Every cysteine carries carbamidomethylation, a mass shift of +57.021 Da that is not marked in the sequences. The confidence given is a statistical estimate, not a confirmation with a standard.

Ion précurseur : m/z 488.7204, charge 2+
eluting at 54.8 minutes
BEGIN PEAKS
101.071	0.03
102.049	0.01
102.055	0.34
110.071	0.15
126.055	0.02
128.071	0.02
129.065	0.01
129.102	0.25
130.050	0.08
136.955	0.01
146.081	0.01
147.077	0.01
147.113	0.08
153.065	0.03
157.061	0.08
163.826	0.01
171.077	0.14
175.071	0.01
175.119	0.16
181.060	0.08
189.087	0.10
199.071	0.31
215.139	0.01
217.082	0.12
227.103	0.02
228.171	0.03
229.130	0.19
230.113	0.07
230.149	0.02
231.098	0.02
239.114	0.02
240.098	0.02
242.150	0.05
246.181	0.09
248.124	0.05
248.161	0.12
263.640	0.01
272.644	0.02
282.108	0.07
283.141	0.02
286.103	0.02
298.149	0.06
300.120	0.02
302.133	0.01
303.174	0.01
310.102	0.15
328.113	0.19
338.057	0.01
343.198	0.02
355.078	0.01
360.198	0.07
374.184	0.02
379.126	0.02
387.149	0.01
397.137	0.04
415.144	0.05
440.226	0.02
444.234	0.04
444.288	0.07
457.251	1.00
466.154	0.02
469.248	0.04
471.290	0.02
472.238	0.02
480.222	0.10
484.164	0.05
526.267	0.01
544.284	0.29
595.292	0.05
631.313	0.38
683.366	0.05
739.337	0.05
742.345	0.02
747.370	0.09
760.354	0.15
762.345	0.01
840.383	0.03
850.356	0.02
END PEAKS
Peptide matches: {"ESESSPGQR": "secure, 99%"}
Molecular formula: C37H61N13O18; Calculated monoisotopic mass: 975.4258 Da; Mass error: +0.5 ppm; Share of listed intensity explained: 59%; Bond coverage: 7 of 8; Source protein: Tyrosine-protein kinase ABL1 (ABL1, P00519); Protein positions: 153-161; Organism: Homo sapiens; Order not fixed by the main ion series: E1-S2
Marked peaks: 175.119 y1, 303.174 y2, 360.198 y3, 457.251 y4, 229.130 y4(2+), 544.284 y5, 272.644 y5(2+), 631.313 y6, 760.354 y7, 217.082 b2, 440.226 y4-NH3, 526.267 y5-H2O, 263.640 y5-H2O(2+), 742.345 y7-H2O, 199.071 b2-H2O, 328.113 b3-H2O, 415.144 b4-H2O, 102.055 a1, 189.087 a2, 147.077 internal SS-CO, 157.061 internal SS-H2O, 175.071 internal SS, 283.141 internal PGQ, 101.071 Imm-Q

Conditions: In terms of species, the sample is from Homo sapiens. Protein cleavage by trypsin. Note that fragmentation was by HCD.